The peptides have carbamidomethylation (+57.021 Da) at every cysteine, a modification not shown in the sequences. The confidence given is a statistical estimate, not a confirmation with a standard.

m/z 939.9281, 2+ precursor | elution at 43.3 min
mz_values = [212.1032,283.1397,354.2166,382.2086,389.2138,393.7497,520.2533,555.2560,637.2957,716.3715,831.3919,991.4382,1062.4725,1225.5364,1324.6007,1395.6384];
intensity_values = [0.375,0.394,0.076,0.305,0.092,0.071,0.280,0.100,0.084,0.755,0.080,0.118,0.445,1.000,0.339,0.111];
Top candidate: ASNPNAVYACDPVMGNAK 0.99
Chemical formula: C78H123N23O27S2
Precursor mass error: +0.9 ppm
Share of listed intensity explained: 97%
Order not fixed by the main ion series: A1-N5, P12-V13, G15-K18
Fragment matches:
mz,ion
389.2138,y4
520.2533,y5
716.3715,y7
831.3919,y8
991.4382,y9
1062.4725,y10
1225.5364,y11
1324.6007,y12
1395.6384,y13
555.2560,b6
637.2957,b7-NH3
212.1032,int NP
283.1397,int PNA
382.2086,int PNAV

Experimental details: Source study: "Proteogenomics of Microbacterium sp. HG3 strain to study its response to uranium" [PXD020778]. Biological source: Microbacterium sp. Recorded for this sample: strain: HG3. The proteins had been digested by trypsin. The instrument was Q Exactive HF.